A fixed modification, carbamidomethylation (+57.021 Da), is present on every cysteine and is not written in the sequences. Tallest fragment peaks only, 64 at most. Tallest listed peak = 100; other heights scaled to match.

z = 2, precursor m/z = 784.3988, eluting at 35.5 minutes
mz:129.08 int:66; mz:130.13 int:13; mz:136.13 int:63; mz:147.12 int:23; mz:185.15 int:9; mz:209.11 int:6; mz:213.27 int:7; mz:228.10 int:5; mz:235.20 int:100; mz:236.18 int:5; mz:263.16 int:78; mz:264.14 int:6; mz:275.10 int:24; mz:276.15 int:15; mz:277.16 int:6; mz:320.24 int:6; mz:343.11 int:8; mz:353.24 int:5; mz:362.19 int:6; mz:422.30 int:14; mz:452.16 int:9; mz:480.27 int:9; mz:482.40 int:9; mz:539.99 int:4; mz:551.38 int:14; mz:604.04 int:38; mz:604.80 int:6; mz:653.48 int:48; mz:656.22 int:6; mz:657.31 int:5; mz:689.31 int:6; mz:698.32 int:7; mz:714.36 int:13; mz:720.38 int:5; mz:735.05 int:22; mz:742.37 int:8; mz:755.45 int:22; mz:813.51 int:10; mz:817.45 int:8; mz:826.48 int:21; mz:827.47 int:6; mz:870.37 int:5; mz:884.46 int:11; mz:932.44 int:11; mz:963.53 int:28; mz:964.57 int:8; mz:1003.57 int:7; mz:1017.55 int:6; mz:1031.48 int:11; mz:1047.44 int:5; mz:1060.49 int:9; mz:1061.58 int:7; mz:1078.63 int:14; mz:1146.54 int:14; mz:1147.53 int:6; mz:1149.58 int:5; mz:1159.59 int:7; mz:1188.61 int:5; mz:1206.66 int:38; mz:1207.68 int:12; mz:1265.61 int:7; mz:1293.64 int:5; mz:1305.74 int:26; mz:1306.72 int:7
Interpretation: VYVGADHAGFEFKK
Match probability: 99%
PTMs: none; Chemical formula: C74H106N18O20; Precursor mass error: -0.0 ppm; Share of listed intensity explained: 79%; Cleavages seen: 13 of 13; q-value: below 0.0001; Protein: Ribose-5-phosphate isomerase B (MSMEI_4566, I7FQK1); Residues: 3-16; Precursor neutral mass: 1566.783 Da
Annotated peaks: y1 +K = 147.12 | y2 +K = 275.10 | y3 +F = 422.30 | y4 +E = 551.38 | y5 +F = 698.32 | y6 +G = 755.45 | y7 +A = 826.48 | y8 +H = 963.53 | y8++ = 482.40 | y9 +D = 1078.63 | y9++ = 539.99 | y10 +A = 1149.58 | y11 +G = 1206.66 | y11++ = 604.04 | y12 +V = 1305.74 | y12++ = 653.48 | y13++ +Y = 735.05 | b2 +VY = 263.16 | b3 +V = 362.19 | b7 = 742.37 | b8 +A = 813.51 | b9 +G = 870.37 | b10 +F = 1017.55 | b11 +E = 1146.54 | b12 +F = 1293.64 | y1-H2O = 129.08 | y9-H2O = 1060.49 | y11-H2O = 1188.61 | a2 = 235.20 | a7 = 714.36 | a12 = 1265.61 | imm(Y) = 136.13 | y7 M+1 = 827.47 | y8 M+1 = 964.57 | b11 M+1 = 1147.53 | y11 M+1 = 1207.68 | y12 M+1 = 1306.72

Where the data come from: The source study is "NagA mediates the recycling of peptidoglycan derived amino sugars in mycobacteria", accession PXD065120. The sample material stems from Mycolicibacterium smegmatis. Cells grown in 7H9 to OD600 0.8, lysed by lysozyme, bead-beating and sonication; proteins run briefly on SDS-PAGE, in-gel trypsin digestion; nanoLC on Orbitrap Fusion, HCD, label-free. Sample details: material: whole cells; medium: Middlebrook 7H9; time: mid-exponential phase (OD600 0.8); genotype: wild type. Digested with trypsin. The data come from Orbitrap Fusion. Low-resolution MS/MS; allow 0.5 m/z on fragment masses.